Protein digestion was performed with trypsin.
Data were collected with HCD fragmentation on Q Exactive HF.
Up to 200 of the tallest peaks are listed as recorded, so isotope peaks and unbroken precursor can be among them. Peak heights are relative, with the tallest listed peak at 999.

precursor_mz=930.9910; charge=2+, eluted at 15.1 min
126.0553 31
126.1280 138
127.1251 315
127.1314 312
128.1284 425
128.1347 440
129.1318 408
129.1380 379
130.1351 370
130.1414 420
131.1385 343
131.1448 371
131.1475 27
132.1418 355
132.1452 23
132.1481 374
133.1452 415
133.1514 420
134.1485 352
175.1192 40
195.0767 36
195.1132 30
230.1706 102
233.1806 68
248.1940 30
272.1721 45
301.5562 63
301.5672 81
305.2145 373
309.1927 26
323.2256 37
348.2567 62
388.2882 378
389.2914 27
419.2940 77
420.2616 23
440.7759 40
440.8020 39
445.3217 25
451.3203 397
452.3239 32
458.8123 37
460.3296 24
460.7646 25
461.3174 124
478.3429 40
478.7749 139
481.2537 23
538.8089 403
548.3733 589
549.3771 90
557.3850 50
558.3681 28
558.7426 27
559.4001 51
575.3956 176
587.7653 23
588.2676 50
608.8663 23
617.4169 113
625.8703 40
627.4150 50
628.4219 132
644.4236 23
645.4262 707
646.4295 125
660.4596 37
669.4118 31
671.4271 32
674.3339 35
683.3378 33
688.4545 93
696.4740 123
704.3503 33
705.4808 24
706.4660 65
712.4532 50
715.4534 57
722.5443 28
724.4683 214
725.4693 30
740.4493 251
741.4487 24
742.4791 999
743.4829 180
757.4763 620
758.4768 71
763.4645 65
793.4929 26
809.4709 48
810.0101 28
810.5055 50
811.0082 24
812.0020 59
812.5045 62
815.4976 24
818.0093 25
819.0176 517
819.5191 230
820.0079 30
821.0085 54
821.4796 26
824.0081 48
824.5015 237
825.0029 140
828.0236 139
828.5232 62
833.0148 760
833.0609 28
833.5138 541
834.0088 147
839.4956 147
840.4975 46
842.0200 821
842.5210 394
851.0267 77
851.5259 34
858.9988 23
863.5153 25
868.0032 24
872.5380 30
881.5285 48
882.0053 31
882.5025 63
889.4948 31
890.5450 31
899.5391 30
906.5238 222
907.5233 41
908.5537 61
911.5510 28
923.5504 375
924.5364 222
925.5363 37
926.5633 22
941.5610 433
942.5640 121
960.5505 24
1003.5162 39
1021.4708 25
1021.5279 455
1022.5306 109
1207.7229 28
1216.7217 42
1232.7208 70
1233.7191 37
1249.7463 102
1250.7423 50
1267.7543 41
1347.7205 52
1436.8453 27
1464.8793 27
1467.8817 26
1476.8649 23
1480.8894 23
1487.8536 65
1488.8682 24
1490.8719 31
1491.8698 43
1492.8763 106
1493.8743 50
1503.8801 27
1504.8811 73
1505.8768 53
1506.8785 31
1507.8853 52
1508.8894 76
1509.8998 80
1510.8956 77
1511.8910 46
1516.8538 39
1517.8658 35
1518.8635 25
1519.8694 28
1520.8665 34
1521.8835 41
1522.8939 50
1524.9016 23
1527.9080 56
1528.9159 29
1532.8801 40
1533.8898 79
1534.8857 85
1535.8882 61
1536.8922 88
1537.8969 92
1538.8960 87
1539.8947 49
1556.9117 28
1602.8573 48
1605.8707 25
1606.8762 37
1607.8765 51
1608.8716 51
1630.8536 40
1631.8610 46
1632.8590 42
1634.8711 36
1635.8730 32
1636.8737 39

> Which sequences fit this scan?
{"[+304.2071]-RRAS[+79.9663]PS[+79.9663]PPPK[+304.2071]": 0.99}

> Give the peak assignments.
742.4791,y4
645.4262,y3
757.4763,b4-H3PO4
548.3733,y2
1021.5279,b6-H3PO4
128.1347,reporter
128.1284,reporter
130.1414,reporter
133.1514,reporter
133.1452,reporter
129.1318,reporter
451.3203,y1
129.1380,reporter
132.1481,reporter
305.2145,whole tag
131.1448,reporter
130.1351,reporter
132.1418,reporter
134.1485,reporter
131.1385,reporter
127.1251,reporter
127.1314,reporter
724.4683,y4-H2O
743.4829,y4 13C
126.1280,reporter
646.4295,y3 13C
461.3174,b1
617.4169,b2
1022.5306,b6-H3PO4 13C
688.4545,b3
549.3771,y2 13C
758.4768,b4-H3PO4 13C
882.5025,parent-H3PO4 2+ 13C
908.5537,y6-H3PO4
627.4150,y3-H2O
660.4596,a3
671.4271,b3-NH3
452.3239,y1 13C
882.0053,parent-H3PO4 2+
725.4693,y4-H2O 13C
131.1475,reporter
132.1452,reporter